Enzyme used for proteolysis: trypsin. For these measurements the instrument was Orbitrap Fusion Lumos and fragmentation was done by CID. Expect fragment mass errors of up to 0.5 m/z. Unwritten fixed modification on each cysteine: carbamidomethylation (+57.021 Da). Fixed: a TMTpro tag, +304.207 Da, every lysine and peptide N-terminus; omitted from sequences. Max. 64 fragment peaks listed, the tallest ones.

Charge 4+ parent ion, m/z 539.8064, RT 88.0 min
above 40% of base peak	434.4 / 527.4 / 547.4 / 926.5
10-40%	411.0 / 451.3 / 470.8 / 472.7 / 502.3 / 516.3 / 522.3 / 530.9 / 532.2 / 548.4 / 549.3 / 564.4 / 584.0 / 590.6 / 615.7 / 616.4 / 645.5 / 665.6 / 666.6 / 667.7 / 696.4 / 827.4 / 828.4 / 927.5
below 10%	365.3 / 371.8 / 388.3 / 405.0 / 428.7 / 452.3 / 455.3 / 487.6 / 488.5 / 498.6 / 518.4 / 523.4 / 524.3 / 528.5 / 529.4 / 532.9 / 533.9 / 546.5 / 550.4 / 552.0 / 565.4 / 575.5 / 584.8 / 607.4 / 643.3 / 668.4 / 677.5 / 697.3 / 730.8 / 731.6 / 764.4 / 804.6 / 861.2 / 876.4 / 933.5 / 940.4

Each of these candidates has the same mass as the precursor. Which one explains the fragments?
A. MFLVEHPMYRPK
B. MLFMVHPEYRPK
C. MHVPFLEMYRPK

B (MLFMVHPEYRPK).

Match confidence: secure, 99%
Matched peaks: 547.4 = y6^2 | 434.4 = y4^2 | 926.5 = b5 | 615.7 = y7^2 | 451.3 = y1 | 665.6 = y8^2 | 411.0 = y7^3 | 827.4 = b4 | 696.4 = b3 | 532.2 = b6^2 | 645.5 = b8^2 | 927.5 = b5 13C | 548.4 = y2 | 828.4 = b4 13C | 697.3 = b3 13C | 452.3 = y1 13C | 804.6 = y10^2 | 668.4 = a3